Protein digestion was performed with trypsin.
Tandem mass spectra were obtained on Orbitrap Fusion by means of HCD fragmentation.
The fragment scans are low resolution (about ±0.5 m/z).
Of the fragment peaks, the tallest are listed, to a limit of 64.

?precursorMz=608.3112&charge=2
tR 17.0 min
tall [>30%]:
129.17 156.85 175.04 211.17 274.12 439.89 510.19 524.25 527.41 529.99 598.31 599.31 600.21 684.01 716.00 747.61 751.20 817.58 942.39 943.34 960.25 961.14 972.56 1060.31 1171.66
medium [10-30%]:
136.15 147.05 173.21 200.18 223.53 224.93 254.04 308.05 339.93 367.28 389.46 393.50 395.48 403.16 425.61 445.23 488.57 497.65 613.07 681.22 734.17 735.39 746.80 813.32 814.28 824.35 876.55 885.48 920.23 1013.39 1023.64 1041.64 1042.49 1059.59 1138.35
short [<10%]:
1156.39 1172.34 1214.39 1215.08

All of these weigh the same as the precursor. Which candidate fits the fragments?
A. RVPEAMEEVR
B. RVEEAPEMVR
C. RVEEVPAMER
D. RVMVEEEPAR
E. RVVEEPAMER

Answer: A
Series b and y, matched ions: 12 for A, 7 for B, 6 for C, 6 for D and 6 for E.

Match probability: 0.99
Peak identities: 129.17 = a1, 175.04 = y1, 274.12 = y2, 403.16 = y3, 599.31 = prec-H2O++, 734.17 = y6, 813.32 = b7, 942.39 = b8, 960.25 = y8, 961.14 = y8 13C, 1013.39 = a9, 1059.59 = y9